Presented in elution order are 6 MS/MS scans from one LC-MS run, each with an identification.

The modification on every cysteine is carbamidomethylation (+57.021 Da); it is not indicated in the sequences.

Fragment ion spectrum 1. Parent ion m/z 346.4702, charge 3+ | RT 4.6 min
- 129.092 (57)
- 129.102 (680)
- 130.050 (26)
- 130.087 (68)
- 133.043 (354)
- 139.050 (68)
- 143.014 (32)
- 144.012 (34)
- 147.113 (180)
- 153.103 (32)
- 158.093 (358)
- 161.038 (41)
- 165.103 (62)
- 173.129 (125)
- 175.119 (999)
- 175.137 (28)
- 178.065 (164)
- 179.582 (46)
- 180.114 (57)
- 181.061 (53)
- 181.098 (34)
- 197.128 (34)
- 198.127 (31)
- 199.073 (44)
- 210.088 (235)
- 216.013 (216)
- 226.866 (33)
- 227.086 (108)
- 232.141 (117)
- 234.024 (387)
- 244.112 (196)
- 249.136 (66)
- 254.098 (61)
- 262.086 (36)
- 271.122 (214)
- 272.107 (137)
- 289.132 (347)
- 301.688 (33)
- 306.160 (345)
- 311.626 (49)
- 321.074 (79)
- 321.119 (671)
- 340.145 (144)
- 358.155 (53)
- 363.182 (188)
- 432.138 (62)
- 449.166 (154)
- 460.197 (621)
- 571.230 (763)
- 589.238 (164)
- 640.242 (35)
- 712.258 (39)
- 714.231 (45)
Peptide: KCCED[Dehydrated]GMR
Confidence: fairly high, 90%
Modifications: dehydration on D5 | Calculated monoisotopic mass: 1036.3889 Da | Bonds covered: 6 of 7
Fragment annotation: y1 at 175.119 | y5-H2O at 571.230 | y4 at 460.197 | y1-NH3 at 158.093 | imm(C(cam)) at 133.043 | b2 at 289.132 | y2 at 306.160 | b2-H2O at 271.122 | y3 at 363.182 | y5 at 589.238 | b3 at 449.166 | b2-NH3 at 272.107 | b6-H2O at 714.231

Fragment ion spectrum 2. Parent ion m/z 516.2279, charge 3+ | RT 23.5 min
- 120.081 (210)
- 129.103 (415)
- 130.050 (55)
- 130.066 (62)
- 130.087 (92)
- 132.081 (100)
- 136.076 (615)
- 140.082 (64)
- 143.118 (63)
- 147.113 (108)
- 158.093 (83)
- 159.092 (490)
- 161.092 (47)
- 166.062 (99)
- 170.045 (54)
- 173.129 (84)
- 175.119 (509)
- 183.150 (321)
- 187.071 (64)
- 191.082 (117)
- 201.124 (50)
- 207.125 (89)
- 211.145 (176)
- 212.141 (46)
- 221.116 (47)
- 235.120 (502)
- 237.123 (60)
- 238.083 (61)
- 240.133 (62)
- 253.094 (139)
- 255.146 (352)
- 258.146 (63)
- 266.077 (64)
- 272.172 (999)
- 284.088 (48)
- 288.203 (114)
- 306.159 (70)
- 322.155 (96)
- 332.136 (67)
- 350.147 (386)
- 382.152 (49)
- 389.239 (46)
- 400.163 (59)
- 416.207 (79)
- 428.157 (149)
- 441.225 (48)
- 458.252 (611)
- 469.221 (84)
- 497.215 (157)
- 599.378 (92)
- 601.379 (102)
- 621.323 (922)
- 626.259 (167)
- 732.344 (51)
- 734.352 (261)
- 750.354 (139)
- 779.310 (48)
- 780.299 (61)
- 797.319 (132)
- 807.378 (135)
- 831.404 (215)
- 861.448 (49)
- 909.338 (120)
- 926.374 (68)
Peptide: PHDFENGEYWPR
Confidence: high, 99%
Modifications: none | Calculated monoisotopic mass: 1545.6637 Da | Bonds covered: 10 of 11 | Source protein: Complement factor B (CFB, P00751) | Protein positions: 106-117
Fragment annotation: y2 at 272.172 | y4 at 621.323 | imm(Y) at 136.076 | y3 at 458.252 | y1 at 175.119 | b2 at 235.120 | imm(W) at 159.092 | b3 at 350.147 | y2-NH3 at 255.146 | imm(F) at 120.081 | b5 at 626.259 | b4 at 497.215 | y5 at 750.354 | int HD at 253.094 | y6 at 807.378 | b7 at 797.319 | b8-NH3 at 909.338 | a3 at 322.155 | a2 at 207.125 | a4 at 469.221 | y1-NH3 at 158.093 | b8 at 926.374 | b3-H2O at 332.136 | int GE at 187.071 | b7-NH3 at 780.299 | int HDF at 400.163 | y5-H2O at 732.344 | y3-NH3 at 441.225 | b7-H2O at 779.310 | y3-NH3^2 at 221.116

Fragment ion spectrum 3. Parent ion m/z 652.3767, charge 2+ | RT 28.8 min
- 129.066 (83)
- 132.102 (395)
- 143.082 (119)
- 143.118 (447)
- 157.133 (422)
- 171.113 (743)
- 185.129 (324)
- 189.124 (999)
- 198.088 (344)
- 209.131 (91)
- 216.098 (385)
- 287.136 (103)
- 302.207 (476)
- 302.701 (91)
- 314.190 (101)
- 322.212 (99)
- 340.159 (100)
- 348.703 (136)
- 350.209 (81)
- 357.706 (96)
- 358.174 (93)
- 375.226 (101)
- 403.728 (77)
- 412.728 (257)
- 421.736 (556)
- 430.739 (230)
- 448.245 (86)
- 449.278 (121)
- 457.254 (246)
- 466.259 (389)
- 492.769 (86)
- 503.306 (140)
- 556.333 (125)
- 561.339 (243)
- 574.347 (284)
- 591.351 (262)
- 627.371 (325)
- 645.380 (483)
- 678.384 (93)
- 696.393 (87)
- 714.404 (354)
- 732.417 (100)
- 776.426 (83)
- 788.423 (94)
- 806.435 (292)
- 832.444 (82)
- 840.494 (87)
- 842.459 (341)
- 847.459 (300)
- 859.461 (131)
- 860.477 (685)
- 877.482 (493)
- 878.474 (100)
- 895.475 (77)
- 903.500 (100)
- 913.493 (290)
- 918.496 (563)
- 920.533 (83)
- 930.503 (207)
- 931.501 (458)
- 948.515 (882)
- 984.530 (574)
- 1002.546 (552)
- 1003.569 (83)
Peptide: K[Hex]LVAASQAALGL
Confidence: fairly high, 85%
Runners-up: none of these, very low, 15%
Modifications: a hexose on K1 | Calculated monoisotopic mass: 1302.7395 Da | Bonds covered: 9 of 11 | Source protein: Albumin (ALB, P02768) | Protein positions: 598-609
Fragment annotation: y2 at 189.124 | y2-H2O at 171.113 | b7 at 860.477 | b9-H2O at 984.530 | b7-H2O^2 at 421.736 | b9 at 1002.546 | b5 at 645.380 | y3 at 302.207 | b8 at 931.501 | int AL-CO at 157.133 | y1 at 132.102 | b8^2 at 466.259 | int SQ at 216.098 | b6-H2O at 714.404 | int SQ-H2O at 198.088 | b7-H2O at 842.459 | b5-H2O at 627.371 | int AL at 185.129 | b8-H2O at 913.493 | b4 at 574.347 | b8-H2O^2 at 457.254 | b7^2 at 430.739 | b3 at 503.306 | b4-H2O at 556.333 | int AA at 143.082 | int ASQ at 287.136 | b6 at 732.417 | b6-H2O^2 at 357.706 | int AASQ at 358.174 | b9-H2O^2 at 492.769

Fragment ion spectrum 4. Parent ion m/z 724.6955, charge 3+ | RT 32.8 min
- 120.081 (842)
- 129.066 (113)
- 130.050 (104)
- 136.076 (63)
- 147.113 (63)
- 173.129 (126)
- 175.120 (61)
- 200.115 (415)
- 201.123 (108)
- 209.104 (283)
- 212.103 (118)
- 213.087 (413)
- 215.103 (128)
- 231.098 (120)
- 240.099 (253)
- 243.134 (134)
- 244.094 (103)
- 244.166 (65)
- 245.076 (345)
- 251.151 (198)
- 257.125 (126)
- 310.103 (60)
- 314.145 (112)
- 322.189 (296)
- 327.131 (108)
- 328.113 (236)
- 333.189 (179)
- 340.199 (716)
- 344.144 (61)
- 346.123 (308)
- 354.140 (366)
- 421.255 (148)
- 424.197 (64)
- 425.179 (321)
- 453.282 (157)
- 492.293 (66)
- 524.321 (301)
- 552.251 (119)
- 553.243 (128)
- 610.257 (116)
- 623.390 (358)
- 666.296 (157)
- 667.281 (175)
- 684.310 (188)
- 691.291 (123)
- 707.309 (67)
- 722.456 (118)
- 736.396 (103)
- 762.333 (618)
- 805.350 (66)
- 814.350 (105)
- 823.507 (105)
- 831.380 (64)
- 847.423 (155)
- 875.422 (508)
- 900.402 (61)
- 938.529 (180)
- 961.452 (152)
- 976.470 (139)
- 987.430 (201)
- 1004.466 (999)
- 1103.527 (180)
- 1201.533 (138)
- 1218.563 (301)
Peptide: QQNAQGGFSSTQDTVVALHAL
Confidence: high, 99%
Modifications: none | Calculated monoisotopic mass: 2171.0607 Da | Bonds covered: 10 of 20
Fragment annotation: imm(F) at 120.081 | y3 at 340.199 | b3-NH3 at 354.140 | y6 at 623.390 | b4-NH3 at 425.179 | y5 at 524.321 | y3-H2O at 322.189 | int HA at 209.104 | b2-NH3 at 240.099 | b10-H2O at 987.430 | int LH at 251.151 | b7 at 684.310 | y9 at 938.529 | b7-NH3 at 667.281 | y4 at 453.282 | b7-H2O at 666.296 | int VALH at 421.255 | b19-H2O^2 at 976.470 | b5-NH3 at 553.243 | b2 at 257.125 | int TV-CO at 173.129 | b5-H2O at 552.251 | y7 at 722.456 | b6-NH3 at 610.257 | int QNA at 314.145 | int TV at 201.123 | b8-NH3 at 814.350 | y8 at 823.507 | int QD at 244.094 | b8 at 831.380 | b4-H2O at 424.197 | b9-H2O at 900.402

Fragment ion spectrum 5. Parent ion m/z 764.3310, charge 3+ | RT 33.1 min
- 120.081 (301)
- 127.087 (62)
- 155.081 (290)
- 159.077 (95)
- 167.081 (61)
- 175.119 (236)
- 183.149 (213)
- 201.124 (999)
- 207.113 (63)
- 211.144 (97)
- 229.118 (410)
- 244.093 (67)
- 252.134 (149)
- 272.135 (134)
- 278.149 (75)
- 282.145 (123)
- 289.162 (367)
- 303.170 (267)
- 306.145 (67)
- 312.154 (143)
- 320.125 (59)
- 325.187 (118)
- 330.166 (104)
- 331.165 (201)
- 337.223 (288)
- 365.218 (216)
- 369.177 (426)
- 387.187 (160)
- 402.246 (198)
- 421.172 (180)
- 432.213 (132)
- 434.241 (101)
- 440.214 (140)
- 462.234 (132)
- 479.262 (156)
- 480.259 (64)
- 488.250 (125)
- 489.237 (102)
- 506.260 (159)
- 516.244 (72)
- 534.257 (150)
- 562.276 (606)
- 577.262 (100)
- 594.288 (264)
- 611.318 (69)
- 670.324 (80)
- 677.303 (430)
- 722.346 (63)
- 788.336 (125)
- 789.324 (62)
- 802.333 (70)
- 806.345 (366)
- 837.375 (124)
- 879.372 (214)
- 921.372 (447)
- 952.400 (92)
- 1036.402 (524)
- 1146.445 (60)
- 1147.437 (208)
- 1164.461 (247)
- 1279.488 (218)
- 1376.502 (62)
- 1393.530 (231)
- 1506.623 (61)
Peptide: DLTGFPGPLNDQDN[Deamidated]EDCINR
Confidence: high, 99%
Modifications: deamidation on N14 | Calculated monoisotopic mass: 2289.9808 Da | Bonds covered: 17 of 19 | Source protein: Alpha-2-macroglobulin (A2M, P01023) | Protein positions: 626-645
Fragment annotation: a2 at 201.124 | y4 at 562.276 | y8 at 1036.402 | y7 at 921.372 | y5 at 677.303 | b4-H2O at 369.177 | b2 at 229.118 | y2 at 289.162 | y6 at 806.345 | imm(F) at 120.081 | int PG at 155.081 | int PGPLND at 594.288 | y9 at 1164.461 | y1 at 175.119 | y11 at 1393.530 | y10 at 1279.488 | int PGPL at 365.218 | y15^2 at 879.372 | int PL-CO at 183.149 | y9-NH3 at 1147.437 | y3 at 402.246 | b4 at 387.187 | a5 at 506.260 | int PGPLN at 479.262 | b5 at 534.257 | int PGP at 252.134 | b3-H2O at 312.154 | int PLND at 440.214 | y2-NH3 at 272.135 | y6-H2O at 788.336 | int PLN at 325.187 | b3 at 330.166 | int PL at 211.144 | int TG at 159.077 | b7-H2O at 670.324 | b5-H2O at 516.244 | y13^2 at 802.333 | int DQ at 244.093 | int TGF at 306.145 | y11-NH3 at 1376.502 | int PG-CO at 127.087 | y6-NH3 at 789.324 | y12 at 1506.623 | y9-H2O at 1146.445

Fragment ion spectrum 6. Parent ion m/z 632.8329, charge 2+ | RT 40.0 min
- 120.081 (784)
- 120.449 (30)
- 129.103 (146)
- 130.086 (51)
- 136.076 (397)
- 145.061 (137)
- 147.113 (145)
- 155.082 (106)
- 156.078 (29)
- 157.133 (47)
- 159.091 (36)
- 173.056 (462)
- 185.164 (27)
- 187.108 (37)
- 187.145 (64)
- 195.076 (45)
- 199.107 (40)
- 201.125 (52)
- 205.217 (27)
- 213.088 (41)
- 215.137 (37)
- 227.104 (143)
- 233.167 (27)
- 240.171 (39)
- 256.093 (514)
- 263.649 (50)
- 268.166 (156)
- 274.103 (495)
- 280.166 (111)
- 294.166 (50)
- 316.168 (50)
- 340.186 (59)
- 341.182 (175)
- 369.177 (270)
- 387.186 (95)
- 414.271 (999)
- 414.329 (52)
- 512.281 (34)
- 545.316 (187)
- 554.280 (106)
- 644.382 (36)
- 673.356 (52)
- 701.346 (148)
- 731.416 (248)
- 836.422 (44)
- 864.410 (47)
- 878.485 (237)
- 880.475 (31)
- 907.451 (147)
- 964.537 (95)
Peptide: [Carbamyl]-ETLFSVMPGLK
Confidence: fairly high, 90%
Modifications: carbamylation on the N-terminus | Calculated monoisotopic mass: 1263.6533 Da | Bonds covered: 8 of 10 | Source protein: Inter-alpha-trypsin inhibitor heavy chain H4 (ITIH4, Q14624) | Protein positions: 816-826
Fragment annotation: y4 at 414.271 | imm(F) at 120.081 | b2-H2O at 256.093 | b2 at 274.103 | b1 at 173.056 | b3-H2O at 369.177 | y7 at 731.416 | y8 at 878.485 | y5 at 545.316 | int PGL at 268.166 | y1-H2O at 129.103 | y1 at 147.113 | a1 at 145.061 | int PG at 155.082 | b3 at 387.186 | int TL-CO at 187.145 | y1-NH3 at 130.086 | int SV at 187.108 | int TL at 215.137 | y6 at 644.382

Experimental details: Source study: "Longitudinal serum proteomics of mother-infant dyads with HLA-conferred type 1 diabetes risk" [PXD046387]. The sample under study is from Homo sapiens. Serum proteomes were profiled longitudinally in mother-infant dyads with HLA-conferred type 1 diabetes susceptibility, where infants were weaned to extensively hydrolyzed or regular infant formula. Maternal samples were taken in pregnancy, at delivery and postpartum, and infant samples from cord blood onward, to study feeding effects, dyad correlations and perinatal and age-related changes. Sample details: material: serum; clinical group: HLA-conferred type 1 diabetes risk. Protease: trypsin. Instrument = Q Exactive HF; fragmentation = HCD.